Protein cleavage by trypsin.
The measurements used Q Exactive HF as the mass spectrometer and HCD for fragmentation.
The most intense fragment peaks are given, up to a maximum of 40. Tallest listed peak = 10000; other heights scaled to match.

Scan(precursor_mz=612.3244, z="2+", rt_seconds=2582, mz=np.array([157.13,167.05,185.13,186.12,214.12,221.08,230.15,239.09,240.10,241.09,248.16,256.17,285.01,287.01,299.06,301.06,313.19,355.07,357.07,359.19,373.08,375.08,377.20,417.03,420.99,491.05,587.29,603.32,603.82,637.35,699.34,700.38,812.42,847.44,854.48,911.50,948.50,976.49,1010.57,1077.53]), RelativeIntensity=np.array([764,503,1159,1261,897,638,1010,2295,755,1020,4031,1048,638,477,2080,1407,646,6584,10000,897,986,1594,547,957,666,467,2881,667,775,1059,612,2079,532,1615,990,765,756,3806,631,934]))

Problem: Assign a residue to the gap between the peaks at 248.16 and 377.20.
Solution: The difference is 129.04, which corresponds to glutamate (E), residue mass 129.04.

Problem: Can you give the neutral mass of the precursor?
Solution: In daltons, 1222.634, from (m/z − 1.00728) × 2.

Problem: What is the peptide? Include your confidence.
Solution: RAPFDLFETK [99%]

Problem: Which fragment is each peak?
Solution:
y2 248.16
y3 377.20
y5 637.35
b5 587.29
b6 700.38
b7 847.44
b8 976.49
b9 1077.53
y2-18 230.15
y3-18 359.19
a8 948.50
precursor-18(2+) 603.32
precursor-17(2+) 603.82

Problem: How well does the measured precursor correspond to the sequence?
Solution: Calculation gives m/z 612.3246, hence an error of -0.3 ppm.

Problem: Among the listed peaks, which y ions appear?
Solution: y2, y3 and y5.

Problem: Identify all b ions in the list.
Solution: b5, b6, b7, b8 and b9.

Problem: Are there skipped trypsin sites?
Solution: 1 left uncut: after R1.